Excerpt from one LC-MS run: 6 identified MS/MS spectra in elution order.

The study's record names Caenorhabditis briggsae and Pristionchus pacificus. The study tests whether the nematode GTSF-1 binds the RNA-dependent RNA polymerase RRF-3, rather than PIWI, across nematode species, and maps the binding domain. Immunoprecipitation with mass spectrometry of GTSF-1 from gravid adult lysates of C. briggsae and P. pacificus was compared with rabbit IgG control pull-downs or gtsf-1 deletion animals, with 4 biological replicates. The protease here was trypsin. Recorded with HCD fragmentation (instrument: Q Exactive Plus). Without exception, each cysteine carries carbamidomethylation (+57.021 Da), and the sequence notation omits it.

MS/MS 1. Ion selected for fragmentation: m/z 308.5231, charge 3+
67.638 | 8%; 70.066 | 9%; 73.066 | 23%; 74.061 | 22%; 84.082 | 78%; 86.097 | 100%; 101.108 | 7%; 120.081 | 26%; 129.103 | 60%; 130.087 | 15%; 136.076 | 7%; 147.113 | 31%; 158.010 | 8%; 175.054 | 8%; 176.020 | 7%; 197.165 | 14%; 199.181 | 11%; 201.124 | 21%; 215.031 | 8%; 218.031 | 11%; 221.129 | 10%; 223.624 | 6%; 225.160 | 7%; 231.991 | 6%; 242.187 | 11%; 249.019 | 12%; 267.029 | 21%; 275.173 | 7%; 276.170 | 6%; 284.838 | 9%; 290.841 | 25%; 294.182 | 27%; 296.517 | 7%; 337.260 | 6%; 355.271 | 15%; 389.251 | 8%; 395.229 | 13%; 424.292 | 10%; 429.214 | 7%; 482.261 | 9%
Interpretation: KLLSSTFK - confident
Chemical formula: C43H74N10O12
Theoretical neutral mass: 922.5488 Da
Explained peaks: 74.061 [y1^2+], 84.082 [imm K-NH3], 86.097 [imm L/I], 101.108 [a1], 120.081 [imm F], 129.103 [y1-H2O], 130.087 [y1-NH3], 147.113 [y1], 201.124 [internal-LS], 225.160 [b2-NH3], 242.187 [b2], 276.170 [y2-H2O], 294.182 [y2], 337.260 [b3-H2O], 355.271 [b3], 395.229 [y3], 424.292 [b4-H2O], 482.261 [y4]

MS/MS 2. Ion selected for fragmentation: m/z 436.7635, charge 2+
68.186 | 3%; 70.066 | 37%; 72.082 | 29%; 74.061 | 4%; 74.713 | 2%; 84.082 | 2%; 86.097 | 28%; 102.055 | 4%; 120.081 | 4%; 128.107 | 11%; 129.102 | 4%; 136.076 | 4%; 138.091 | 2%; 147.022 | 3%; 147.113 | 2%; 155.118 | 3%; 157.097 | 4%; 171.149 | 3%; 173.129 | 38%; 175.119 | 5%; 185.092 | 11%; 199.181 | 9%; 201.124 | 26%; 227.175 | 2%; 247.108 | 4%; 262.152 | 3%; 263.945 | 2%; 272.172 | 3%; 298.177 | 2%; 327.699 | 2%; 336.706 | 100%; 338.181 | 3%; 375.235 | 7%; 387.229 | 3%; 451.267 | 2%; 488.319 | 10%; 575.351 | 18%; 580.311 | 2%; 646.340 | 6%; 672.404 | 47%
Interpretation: VTPSIISR - confident
Chemical formula: C38H69N11O12
Theoretical neutral mass: 871.5127 Da
Explained peaks: 70.066 [imm P], 72.082 [imm V], 74.061 [imm T], 86.097 [imm L/I], 157.097 [internal-PS-CO], 173.129 [a2], 175.119 [y1], 185.092 [internal-PS], 199.181 [internal-II-CO], 201.124 [b2], 227.175 [internal-II], 262.152 [y2], 298.177 [b3], 327.699 [y6-H2O^2+], 336.706 [y6^2+], 375.235 [y3], 387.229 [y7^2+], 488.319 [y4], 575.351 [y5], 672.404 [y6]

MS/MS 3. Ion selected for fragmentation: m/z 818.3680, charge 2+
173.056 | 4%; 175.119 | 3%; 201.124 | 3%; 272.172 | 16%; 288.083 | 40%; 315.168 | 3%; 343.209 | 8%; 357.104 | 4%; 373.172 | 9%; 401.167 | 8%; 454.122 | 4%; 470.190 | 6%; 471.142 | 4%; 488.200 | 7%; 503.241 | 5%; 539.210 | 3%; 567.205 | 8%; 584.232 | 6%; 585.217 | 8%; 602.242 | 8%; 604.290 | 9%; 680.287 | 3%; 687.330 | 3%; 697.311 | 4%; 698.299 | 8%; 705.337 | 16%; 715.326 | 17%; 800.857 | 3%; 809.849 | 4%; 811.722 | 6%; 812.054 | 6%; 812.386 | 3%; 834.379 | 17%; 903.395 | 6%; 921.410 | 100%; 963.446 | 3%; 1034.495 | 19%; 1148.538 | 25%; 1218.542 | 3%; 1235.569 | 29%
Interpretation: DGDLSNISETTCAPR - confident
Chemical formula: C64H106N20O28S
Theoretical neutral mass: 1634.7206 Da
Explained peaks: 173.056 [b2], 175.119 [y1], 201.124 [internal-LS], 272.172 [y2], 288.083 [b3], 315.168 [internal-LSN], 343.209 [y3], 373.172 [a4], 401.167 [b4], 470.190 [b5-H2O], 488.200 [b5], 503.241 [y4], 584.232 [b6-H2O], 585.217 [b6-NH3], 602.242 [b6], 604.290 [y5], 687.330 [y6-H2O], 697.311 [b7-H2O], 698.299 [b7-NH3], 705.337 [y6], 715.326 [b7], 809.849 [precursor-NH3^2+], 834.379 [y7], 903.395 [y8-H2O], 921.410 [y8], 1034.495 [y9], 1148.538 [y10], 1218.542 [y11-NH3], 1235.569 [y11]

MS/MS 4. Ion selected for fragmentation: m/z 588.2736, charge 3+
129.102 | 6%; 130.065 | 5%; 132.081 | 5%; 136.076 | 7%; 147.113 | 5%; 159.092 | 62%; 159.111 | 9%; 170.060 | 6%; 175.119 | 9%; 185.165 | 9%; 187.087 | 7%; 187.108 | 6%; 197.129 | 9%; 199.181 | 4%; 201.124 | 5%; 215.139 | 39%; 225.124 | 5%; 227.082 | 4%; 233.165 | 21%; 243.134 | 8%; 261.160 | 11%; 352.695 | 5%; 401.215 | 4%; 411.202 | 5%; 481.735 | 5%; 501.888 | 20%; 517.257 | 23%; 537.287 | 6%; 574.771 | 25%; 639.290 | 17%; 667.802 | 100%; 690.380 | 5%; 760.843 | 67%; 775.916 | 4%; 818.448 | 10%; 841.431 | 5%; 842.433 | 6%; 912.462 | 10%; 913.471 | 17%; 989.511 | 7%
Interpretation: ELWGEDAEEFRPER - confident
Chemical formula: C77H111N21O27
Theoretical neutral mass: 1761.7958 Da
Explained peaks: 159.092 [imm W], 175.119 [y1], 215.139 [a2], 225.124 [b2-H2O], 243.134 [b2], 352.695 [y5^2+], 401.215 [y3], 411.202 [b3-H2O], 481.735 [y7^2+], 517.257 [y8^2+], 574.771 [y9^2+], 639.290 [y10^2+], 667.802 [y11^2+], 760.843 [y12^2+]

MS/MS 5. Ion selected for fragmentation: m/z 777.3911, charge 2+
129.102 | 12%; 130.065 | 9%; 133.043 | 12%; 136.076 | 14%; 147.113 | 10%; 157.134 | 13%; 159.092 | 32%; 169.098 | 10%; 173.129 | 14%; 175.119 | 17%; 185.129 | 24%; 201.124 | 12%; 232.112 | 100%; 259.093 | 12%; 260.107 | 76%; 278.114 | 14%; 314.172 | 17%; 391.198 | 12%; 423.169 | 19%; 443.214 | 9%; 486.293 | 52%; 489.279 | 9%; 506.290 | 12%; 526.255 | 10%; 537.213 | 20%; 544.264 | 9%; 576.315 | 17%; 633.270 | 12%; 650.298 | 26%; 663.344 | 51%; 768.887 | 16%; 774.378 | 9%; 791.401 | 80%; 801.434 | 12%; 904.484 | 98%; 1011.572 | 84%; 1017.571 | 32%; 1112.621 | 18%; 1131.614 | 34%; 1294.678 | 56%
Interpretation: CVYNLLQSSSGAVR - confident
Chemical formula: C65H108N20O22S
Theoretical neutral mass: 1552.7668 Da
Explained peaks: 133.043 [a1], 136.076 [imm Y], 175.119 [y1], 232.112 [a2], 260.107 [b2], 278.114 [internal-YN], 391.198 [internal-YNL], 423.169 [b3], 489.279 [y5], 537.213 [b4], 576.315 [y6], 633.270 [b5-NH3], 650.298 [b5], 663.344 [y7], 774.378 [y8-NH3], 791.401 [y8], 904.484 [y9], 1017.571 [y10], 1131.614 [y11], 1294.678 [y12]

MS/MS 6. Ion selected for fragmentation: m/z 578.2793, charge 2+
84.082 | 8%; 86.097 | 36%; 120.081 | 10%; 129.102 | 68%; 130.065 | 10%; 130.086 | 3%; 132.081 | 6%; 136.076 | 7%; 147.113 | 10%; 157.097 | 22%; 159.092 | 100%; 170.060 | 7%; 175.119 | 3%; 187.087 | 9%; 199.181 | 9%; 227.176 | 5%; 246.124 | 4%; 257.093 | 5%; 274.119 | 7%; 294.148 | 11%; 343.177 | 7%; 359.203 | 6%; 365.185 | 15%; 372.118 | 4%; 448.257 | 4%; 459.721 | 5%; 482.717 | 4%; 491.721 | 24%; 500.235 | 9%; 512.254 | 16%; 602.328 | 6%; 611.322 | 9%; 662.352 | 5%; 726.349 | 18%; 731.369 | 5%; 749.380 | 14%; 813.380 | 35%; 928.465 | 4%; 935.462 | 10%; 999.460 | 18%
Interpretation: GVWSDVFAM[Oxidation]K - confident
Chemical formula: C53H78N12O15S
Theoretical neutral mass: 1154.5430 Da
Explained peaks: 84.082 [imm K-NH3], 120.081 [imm F], 129.102 [a2], 130.086 [y1-NH3], 147.113 [y1], 157.097 [b2], 159.092 [imm W], 246.124 [internal-WS-CO], 274.119 [internal-WS], 294.148 [y2], 343.177 [b3], 365.185 [y3], 448.257 [y4-CH4SO], 491.721 [y8-NH3^2+], 500.235 [y8^2+], 512.254 [y4], 611.322 [y5], 662.352 [y6-CH4SO], 726.349 [y6], 749.380 [y7-CH4SO], 813.380 [y7], 935.462 [y8-CH4SO], 999.460 [y8]